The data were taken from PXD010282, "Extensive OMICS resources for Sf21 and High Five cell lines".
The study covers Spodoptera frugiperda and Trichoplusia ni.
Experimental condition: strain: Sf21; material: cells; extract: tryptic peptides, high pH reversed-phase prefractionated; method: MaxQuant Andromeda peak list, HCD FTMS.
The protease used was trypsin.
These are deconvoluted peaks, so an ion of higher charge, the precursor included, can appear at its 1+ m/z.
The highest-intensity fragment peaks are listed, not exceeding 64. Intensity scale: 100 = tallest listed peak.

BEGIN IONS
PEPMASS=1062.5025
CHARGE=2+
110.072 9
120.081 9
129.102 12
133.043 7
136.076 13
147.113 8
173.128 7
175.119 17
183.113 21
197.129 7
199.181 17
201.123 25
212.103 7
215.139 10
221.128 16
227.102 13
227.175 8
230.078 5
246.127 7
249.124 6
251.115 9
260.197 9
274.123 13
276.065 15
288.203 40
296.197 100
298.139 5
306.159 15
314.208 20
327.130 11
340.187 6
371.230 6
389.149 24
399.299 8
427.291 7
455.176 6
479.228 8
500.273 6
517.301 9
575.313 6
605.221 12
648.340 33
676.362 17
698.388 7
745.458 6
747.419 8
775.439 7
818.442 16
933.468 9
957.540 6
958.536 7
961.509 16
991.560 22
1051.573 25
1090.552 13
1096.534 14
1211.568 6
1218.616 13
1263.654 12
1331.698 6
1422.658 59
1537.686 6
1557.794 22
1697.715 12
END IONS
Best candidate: VTIIC(cam)DPNDYDAVMQELK
Assignment confidence: 0.99
Precursor mass error: -0.5 ppm; Share of listed intensity explained: 61%; Bonds covered: 13 of 17; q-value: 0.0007; Observed mass: 2122.990 Da
Peaks accounted for:
147.113 → y1
260.197 → y2
517.301 → y4
648.340 → y5
818.442 → y7
933.468 → y8
1096.534 → y9
1211.568 → y10
1422.658 → y12
1537.686 → y13
1697.715 → y14
201.123 → b2
314.208 → b3
427.291 → b4
129.102 → y1-18
371.230 → y3-18
500.273 → y4-17
183.113 → b2-18
296.197 → b3-18
173.128 → a2
399.299 → a4
197.129 → internal-TI-18
199.181 → internal-II-28
212.103 → internal-PN
215.139 → internal-TI
227.175 → internal-II
230.078 → internal-ND
246.127 → internal-IC(cam)-28
274.123 → internal-IC(cam)
276.065 → internal-C(cam)D
327.130 → internal-DPN
389.149 → internal-IC(cam)D
605.221 → internal-PNDYD
133.043 → immonium C(cam)
136.076 → immonium Y